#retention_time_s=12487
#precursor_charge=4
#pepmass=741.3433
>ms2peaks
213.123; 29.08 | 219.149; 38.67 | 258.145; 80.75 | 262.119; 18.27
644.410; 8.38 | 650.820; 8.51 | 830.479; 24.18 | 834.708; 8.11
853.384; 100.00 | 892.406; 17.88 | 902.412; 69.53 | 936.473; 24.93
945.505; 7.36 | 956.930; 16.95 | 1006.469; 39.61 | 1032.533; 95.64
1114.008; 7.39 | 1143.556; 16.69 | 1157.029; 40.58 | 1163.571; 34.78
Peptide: SAVFGGMSDVVEHSMQHMSDADLTAIAR
Estimated confidence: 90%
Runners-up: -
Mods: none
Calculated monoisotopic mass: 2961.3419 Da
Precursor mass error: +0.7 ppm
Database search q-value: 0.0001
From protein: Gluconate 2-dehydrogenase cytochrome c subunit (PP_3382, Q88HH6)
Residues: 255-282
Organism: Pseudomonas putida
Fragment annotation: 644.41 y6; 830.48 y8; 945.51 y9; 1032.53 y10; 1163.57 y11; 650.82 y12²⁺; 892.41 y16²⁺; 956.93 y17²⁺; 1006.47 y18²⁺; 1157.03 y21²⁺; 853.38 y24³⁺; 902.41 y25³⁺; 258.15 b3; 262.12 FGG internal

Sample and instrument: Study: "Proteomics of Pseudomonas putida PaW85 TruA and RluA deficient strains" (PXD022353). Species sampled: Pseudomonas putida KT2440. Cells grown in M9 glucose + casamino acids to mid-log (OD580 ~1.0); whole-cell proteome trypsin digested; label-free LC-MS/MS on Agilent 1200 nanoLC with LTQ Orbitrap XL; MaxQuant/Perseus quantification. The sample was digested using trypsin. Data were collected on LTQ Orbitrap XL.